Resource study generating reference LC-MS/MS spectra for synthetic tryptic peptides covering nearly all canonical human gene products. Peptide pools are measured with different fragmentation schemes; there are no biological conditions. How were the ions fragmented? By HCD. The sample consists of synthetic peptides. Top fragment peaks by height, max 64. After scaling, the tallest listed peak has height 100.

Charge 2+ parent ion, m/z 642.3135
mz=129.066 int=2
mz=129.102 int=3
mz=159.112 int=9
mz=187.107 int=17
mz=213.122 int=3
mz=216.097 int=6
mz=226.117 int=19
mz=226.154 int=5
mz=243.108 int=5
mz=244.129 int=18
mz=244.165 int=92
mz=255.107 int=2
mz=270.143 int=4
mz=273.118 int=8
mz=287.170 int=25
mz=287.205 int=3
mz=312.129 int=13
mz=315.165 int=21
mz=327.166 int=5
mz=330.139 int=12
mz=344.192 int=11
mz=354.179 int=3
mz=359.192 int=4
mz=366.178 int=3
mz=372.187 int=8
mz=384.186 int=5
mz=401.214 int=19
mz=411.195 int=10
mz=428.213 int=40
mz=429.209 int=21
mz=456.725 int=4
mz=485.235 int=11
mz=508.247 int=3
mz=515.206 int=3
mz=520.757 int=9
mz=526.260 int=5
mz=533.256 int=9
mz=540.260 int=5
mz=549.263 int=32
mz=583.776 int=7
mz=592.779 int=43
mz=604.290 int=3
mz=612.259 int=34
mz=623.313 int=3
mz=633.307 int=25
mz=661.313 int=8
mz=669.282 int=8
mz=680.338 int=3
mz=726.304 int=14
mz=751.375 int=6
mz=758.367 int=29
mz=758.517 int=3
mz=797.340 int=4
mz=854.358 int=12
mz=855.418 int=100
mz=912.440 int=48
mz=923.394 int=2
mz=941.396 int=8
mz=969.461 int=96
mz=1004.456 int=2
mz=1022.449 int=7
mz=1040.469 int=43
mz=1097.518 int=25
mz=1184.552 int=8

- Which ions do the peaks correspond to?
  244.165 → y2
359.192 → y3
533.256 → y5
604.290 → y6
661.313 → y7
758.367 → y8
855.418 → y9
428.213 → y9++
912.440 → y10
456.725 → y10++
969.461 → y11
485.235 → y11++
520.757 → y12++
1097.518 → y13
549.263 → y13++
1184.552 → y14
592.779 → y14++
187.107 → b2
244.129 → b3
315.165 → b4
372.187 → b5
429.209 → b6
526.260 → b7
623.313 → b8
680.338 → b9
751.375 → b10
1040.469 → b13
129.102 → y1-H2O
226.154 → y2-H2O
540.260 → y13-H2O++
583.776 → y14-H2O++
226.117 → b3-H2O
354.179 → b5-H2O
411.195 → b6-H2O
508.247 → b7-H2O
1022.449 → b13-H2O
159.112 → a2
287.170 → a4
344.192 → a5
401.214 → a6
633.307 → parent-H2O++
129.066 → int. GA
216.097 → int. SGA
243.108 → int. GAGG
273.118 → int. SGAG
515.206 → int. PGASSD

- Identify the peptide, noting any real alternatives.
  VSGAGGPPGASSDPK
Confidence in the match: confident, 99%

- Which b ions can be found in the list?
  b2, b3, b4, b5, b6, b7, b8, b9, b10 and b13.

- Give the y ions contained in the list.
  y2, y3, y5, y6, y7, y8, y9, y10, y11, y12, y13 and y14.

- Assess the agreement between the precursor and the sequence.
  Error -2.3 ppm vs. calculated m/z 642.3149.

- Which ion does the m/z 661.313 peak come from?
  The m/z 661.313 peak is y7, meaning the last 7 residues (GASSDPK), charge 1+.